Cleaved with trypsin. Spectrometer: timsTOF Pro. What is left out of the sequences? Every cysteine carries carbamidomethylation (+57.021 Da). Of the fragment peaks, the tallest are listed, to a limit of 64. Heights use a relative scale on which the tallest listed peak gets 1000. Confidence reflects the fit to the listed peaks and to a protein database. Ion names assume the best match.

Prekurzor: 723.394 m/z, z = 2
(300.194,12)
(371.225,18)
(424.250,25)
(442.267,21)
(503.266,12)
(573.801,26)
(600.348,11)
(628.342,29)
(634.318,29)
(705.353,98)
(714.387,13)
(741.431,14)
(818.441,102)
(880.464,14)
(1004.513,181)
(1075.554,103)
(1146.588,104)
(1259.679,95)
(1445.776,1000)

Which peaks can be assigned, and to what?
634.318: y5, 705.353: y6, 818.441: y7, 1004.513: y8, 1075.554: y9, 1146.588: y10, 573.801: y10++, 1259.679: y11, 300.194: b3, 371.225: b4, 442.267: b5, 628.342: b6, 741.431: b7, 600.348: a6, 714.387: precursor-H2O++, 1445.776: precursor

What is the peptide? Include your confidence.
#1 SVLAAWIADESKR (99%)

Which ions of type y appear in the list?
y5, y6, y7, y8, y9, y10 and y11.